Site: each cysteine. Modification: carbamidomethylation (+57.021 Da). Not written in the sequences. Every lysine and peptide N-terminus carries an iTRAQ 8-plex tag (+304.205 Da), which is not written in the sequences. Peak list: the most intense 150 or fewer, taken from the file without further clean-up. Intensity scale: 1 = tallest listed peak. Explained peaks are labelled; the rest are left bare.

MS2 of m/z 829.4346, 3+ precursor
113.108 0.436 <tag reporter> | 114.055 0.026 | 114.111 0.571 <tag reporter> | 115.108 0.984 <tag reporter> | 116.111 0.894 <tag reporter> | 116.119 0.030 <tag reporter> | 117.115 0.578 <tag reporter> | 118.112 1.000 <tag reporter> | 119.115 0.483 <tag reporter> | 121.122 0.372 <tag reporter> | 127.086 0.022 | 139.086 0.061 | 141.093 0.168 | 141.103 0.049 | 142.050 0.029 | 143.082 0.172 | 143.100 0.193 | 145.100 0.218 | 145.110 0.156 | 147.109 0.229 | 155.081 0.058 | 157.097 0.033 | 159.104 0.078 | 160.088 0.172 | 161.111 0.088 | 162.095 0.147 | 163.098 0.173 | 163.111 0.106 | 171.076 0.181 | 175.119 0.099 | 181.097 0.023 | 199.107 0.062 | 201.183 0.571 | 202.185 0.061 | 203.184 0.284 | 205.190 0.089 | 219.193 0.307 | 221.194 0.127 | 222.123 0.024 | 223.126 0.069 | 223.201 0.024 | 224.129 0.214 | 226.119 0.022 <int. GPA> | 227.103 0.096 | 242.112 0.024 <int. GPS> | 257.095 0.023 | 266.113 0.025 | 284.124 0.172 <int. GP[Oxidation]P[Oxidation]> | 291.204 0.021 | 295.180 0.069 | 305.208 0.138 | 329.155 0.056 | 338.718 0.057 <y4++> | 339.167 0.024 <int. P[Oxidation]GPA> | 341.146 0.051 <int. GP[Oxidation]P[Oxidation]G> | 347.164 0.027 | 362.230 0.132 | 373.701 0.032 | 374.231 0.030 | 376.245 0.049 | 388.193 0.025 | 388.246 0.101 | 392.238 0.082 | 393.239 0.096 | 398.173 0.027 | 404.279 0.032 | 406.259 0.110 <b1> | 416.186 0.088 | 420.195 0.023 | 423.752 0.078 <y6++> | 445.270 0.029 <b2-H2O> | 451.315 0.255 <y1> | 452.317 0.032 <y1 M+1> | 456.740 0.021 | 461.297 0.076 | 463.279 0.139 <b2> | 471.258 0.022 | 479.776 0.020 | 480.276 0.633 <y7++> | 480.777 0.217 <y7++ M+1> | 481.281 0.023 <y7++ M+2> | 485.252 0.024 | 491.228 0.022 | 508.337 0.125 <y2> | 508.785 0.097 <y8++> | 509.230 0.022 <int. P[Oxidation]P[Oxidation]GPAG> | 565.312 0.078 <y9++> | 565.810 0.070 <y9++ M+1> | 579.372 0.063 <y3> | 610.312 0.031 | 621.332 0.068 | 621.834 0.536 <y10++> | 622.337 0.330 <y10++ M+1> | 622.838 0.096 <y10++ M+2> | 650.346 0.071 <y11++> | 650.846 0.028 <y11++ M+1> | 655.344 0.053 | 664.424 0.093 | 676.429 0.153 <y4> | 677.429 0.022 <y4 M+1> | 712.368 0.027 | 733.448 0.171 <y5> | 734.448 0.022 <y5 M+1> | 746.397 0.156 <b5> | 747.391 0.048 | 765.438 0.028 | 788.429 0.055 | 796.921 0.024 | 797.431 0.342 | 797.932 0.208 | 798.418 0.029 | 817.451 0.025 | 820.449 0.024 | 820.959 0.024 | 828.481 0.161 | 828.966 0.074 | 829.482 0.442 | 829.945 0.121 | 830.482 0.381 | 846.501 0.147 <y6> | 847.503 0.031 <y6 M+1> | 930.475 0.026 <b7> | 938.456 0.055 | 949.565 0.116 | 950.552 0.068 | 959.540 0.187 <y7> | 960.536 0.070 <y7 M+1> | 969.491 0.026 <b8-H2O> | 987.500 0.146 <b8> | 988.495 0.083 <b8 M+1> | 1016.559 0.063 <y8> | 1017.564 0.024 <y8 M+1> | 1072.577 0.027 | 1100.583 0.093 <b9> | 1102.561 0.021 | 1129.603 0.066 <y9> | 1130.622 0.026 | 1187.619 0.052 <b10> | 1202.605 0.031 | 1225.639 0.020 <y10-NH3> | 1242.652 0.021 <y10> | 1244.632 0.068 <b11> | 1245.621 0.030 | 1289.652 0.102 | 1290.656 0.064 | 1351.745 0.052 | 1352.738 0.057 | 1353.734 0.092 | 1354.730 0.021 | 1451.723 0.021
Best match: TGP[Oxidation]P[Oxidation]GPSGISGP[Oxidation]P[Oxidation]GP[Oxidation]P[Oxidation]GPAGK
Assignment confidence: 0.75

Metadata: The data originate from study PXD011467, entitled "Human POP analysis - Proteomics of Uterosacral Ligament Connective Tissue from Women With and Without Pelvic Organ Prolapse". Species: Homo sapiens. Conditions of this sample: material: uterosacral ligament connective tissue. Enzyme used for proteolysis: trypsin. Measured on Q Exactive.